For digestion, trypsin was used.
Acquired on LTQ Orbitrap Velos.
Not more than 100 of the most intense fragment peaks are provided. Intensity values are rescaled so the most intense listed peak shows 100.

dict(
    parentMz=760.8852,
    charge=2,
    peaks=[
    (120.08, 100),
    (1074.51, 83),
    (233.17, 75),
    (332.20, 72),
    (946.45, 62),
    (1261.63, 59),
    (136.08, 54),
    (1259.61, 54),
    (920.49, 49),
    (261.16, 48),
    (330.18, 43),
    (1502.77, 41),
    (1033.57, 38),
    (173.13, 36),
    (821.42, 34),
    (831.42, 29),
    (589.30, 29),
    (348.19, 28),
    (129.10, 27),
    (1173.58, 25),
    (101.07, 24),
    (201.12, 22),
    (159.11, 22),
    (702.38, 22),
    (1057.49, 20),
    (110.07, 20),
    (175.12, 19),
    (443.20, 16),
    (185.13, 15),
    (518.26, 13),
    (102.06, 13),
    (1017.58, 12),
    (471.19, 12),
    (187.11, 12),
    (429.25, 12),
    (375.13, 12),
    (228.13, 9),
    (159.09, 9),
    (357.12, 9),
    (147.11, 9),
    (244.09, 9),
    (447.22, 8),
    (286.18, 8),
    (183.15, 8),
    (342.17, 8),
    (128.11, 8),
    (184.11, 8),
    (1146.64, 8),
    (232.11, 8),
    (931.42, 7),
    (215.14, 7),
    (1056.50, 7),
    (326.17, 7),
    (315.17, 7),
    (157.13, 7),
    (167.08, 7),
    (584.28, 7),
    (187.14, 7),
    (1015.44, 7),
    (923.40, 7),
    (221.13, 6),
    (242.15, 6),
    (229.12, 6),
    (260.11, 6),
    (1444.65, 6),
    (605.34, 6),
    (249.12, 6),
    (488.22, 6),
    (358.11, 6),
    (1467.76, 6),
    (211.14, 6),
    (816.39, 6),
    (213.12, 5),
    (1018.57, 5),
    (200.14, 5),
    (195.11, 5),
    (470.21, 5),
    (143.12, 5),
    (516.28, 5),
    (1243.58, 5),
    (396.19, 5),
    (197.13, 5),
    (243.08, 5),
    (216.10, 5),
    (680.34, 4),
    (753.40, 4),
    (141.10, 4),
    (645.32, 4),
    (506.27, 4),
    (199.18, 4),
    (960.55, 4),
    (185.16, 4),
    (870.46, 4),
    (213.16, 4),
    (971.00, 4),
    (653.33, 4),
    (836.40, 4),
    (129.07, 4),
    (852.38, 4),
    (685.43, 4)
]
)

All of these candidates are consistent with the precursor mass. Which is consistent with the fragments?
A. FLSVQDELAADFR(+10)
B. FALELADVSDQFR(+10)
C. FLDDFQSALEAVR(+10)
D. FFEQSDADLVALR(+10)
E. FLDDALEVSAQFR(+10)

Chosen: A (FLSVQDELAADFR(+10)).

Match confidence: secure
Ions assigned:
  101.07 imm Q
  102.06 imm E
  120.08 imm F
  159.11 internal-SV-28
  173.13 internal-LS-28
  185.13 y1
  187.11 internal-SV
  200.14 internal-VQ-28
  201.12 internal-LS
  216.10 internal-QD-28
  228.13 internal-VQ
  233.17 a2
  244.09 internal-QD
  261.16 b2
  315.17 y2-17
  330.18 b3-18
  332.20 y2
  348.19 b3
  429.25 b4-18
  447.22 y3
  518.26 y4
  589.30 y5
  702.38 y6
  831.42 y7
  946.45 y8
  1056.50 y9-18
  1057.49 y9-17
  1074.51 y9
  1173.58 y10
  1243.58 y11-17